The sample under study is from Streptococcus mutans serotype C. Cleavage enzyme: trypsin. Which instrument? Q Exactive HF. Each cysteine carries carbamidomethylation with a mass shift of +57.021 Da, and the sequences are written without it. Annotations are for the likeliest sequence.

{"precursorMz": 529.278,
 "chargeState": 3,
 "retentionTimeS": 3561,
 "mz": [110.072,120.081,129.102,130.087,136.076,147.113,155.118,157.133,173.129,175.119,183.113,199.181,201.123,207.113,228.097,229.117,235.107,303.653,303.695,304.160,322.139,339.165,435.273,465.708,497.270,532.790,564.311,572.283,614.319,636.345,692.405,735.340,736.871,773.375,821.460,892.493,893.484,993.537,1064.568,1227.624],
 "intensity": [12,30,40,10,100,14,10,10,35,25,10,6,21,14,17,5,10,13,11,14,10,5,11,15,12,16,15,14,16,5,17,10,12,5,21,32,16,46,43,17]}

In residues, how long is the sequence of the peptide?
Residue count: 14.

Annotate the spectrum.
- 120.081: F immonium
- 136.076: Y immonium
- 173.129: a2
- 175.119: y1
- 183.113: b2-H2O
- 201.123: b2
- 207.113: int(AY-CO)
- 235.107: int(AY)
- 322.139: int(SAY)
- 435.273: y3
- 497.270: y8++
- 532.790: y9++
- 564.311: y4
- 614.319: y10++
- 692.405: y5
- 736.871: y13++
- 821.460: y6
- 892.493: y7
- 993.537: y8
- 1064.568: y9
- 1227.624: y10

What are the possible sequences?
1. LSSAYATAEKEFLR	0.99